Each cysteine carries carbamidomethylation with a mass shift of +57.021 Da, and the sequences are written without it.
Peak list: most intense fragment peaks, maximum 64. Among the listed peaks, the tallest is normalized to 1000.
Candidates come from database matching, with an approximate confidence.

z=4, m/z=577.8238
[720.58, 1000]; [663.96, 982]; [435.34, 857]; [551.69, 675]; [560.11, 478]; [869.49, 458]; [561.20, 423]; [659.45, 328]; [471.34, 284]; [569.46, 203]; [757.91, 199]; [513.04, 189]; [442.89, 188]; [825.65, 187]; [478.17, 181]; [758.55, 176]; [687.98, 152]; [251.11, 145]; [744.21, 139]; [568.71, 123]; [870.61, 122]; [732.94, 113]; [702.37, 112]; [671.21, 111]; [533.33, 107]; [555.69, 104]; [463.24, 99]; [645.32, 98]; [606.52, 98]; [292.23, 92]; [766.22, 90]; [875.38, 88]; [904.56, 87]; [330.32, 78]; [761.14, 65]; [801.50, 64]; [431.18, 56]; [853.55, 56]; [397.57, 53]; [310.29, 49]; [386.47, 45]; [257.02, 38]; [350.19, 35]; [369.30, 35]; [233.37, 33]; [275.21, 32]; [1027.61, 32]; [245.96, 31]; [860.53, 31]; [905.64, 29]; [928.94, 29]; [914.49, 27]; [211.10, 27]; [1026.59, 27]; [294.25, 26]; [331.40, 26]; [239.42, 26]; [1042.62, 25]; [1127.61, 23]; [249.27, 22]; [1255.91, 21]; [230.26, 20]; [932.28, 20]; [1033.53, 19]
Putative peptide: ALKDVEKELGQDIPLVINGEK
Est. probability: 0.90
Lower-ranked matches: none
PTMs: none; Chemical formula: C102H174N26O34; Precursor mass error: -1.1 ppm; Source protein: 1-pyrroline-5-carboxylate dehydrogenase (rocA, A6QK44); Stretches of unproven order: A1-E6, K7-L9, G10-Q11, I17-K21
Labelled peaks:
[720.58, 1000] "b(13)^2"; [663.96, 982] "b(12)^2"; [435.34, 857] "y(8)^2"; [551.69, 675] "y(15)^3"; [560.11, 478] "y(5)"; [869.49, 458] "y(8)"; [561.20, 423] "n/a"; [659.45, 328] "y(6)"; [471.34, 284] "n/a"; [569.46, 203] "n/a"; [757.91, 199] "n/a"; [513.04, 189] "b(14)^3"; [442.89, 188] "b(12)^3"; [825.65, 187] "b(15)^2"; [478.17, 181] "n/a"; [758.55, 176] "n/a"; [687.98, 152] "n/a"; [251.11, 145] "n/a"; [744.21, 139] "n/a"; [568.71, 123] "n/a"; [870.61, 122] "y(8) isotope"; [732.94, 113] "n/a"; [702.37, 112] "n/a"; [671.21, 111] "n/a"; [533.33, 107] "b(10)-H2O^2"; [555.69, 104] "n/a"; [463.24, 99] "n/a"; [645.32, 98] "n/a"; [606.52, 98] "b(11)^2"; [292.23, 92] "n/a"; [766.22, 90] "n/a"; [875.38, 88] "b(16)^2"; [904.56, 87] "n/a"; [330.32, 78] "y(6)^2"; [761.14, 65] "n/a"; [801.50, 64] "n/a"; [431.18, 56] "n/a"; [853.55, 56] "n/a"; [397.57, 53] "n/a"; [310.29, 49] "n/a"; [386.47, 45] "n/a"; [257.02, 38] "n/a"; [350.19, 35] "n/a"; [369.30, 35] "n/a"; [233.37, 33] "n/a"; [275.21, 32] "n/a"; [1027.61, 32] "n/a"; [245.96, 31] "n/a"; [860.53, 31] "n/a"; [905.64, 29] "n/a"; [928.94, 29] "n/a"; [914.49, 27] "n/a"; [211.10, 27] "n/a"; [1026.59, 27] "b(9)"; [294.25, 26] "n/a"; [331.40, 26] "n/a"; [239.42, 26] "n/a"; [1042.62, 25] "n/a"; [1127.61, 23] "n/a"; [249.27, 22] "n/a"; [1255.91, 21] "n/a"; [230.26, 20] "n/a"; [932.28, 20] "n/a"; [1033.53, 19] "n/a"

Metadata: Source species: Staphylococcus aureus subsp. aureus str. Newman. Experimental condition: strain: Newman; material: cells; medium: chemically defined medium without methionine; treatment: methionine addition after methionine deprivation; dose: 10 mM methionine. enzyme=trypsin. Fragment tolerance: 0.5 m/z.